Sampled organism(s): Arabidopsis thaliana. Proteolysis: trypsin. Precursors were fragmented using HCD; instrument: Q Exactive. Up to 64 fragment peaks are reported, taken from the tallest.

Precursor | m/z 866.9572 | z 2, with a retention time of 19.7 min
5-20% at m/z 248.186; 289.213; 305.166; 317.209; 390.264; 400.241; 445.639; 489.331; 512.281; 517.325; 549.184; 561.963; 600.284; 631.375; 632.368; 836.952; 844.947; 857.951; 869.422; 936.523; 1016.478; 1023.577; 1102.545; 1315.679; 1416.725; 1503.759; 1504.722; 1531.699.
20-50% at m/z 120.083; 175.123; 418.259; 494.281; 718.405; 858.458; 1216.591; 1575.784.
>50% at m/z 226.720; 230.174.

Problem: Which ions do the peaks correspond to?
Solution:
  175.123 y1
  494.281 y4
  1102.545 y10
  1216.591 y11
  1315.679 y12
  1416.725 y13
  317.209 b1
  418.259 b2
  517.325 b3
  631.375 b4
  718.405 b5
  936.523 b7
  1023.577 b8
  305.166 y2-17
  600.284 y11-17(2+)
  400.241 b2-18
  289.213 a1
  390.264 a2
  489.331 a3
  857.951 precursor-18(2+)
  858.458 precursor-17(2+)
  120.083 Imm-F
  230.174 cleaved tag
  632.368 b4+i

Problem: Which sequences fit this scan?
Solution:
* (tmt)-STVNSFASSEATFR, probability 99%

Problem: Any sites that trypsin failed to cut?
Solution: None.

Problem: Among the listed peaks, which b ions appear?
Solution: b1, b2, b3, b4, b5, b7 and b8.

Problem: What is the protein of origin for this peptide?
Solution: Peroxidase 16 (PER16, Q96518), residues 279 to 292 (shared; other genes: 1).

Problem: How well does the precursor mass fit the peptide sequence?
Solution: m/z calculated: 866.9388. Resulting error: +21.2 ppm.